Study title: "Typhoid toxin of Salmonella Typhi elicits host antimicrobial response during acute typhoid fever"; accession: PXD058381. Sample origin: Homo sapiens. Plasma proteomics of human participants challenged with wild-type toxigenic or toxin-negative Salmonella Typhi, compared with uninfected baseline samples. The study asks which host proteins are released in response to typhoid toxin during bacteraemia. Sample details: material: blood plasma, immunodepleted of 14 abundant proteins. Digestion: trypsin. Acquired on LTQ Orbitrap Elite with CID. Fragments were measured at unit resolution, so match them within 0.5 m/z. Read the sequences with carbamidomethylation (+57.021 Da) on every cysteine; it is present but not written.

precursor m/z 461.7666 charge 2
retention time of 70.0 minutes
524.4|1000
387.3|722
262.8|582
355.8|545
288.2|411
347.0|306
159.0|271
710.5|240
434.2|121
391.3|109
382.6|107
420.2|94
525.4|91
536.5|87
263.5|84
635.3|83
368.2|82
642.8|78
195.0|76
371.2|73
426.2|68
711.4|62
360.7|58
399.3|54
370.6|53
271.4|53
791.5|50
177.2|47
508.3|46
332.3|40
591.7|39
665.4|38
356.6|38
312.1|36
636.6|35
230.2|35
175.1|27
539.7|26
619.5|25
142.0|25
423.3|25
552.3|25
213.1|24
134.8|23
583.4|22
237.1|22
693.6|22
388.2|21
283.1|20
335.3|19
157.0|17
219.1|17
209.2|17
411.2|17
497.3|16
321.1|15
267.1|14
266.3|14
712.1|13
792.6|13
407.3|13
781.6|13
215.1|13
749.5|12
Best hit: (fo)-IAWHVIR 0.90
Cleavages seen: 6 of 6; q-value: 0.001; Protein's organism: Homo sapiens
Explained peaks: 524.4: y4, 387.3: y3, 262.8: y4²⁺, 355.8: y5²⁺, 288.2: y2, 159.0: imm(W), 710.5: y5, 391.3: y6²⁺, 525.4: y4 isotope, 536.5: b4, 635.3: b5, 195.0: b2-H2O, 371.2: a3, 711.4: y5 isotope, 399.3: b3, 508.3: a4, 175.1: y1, 142.0: b1, 213.1: b2, 388.2: y3 isotope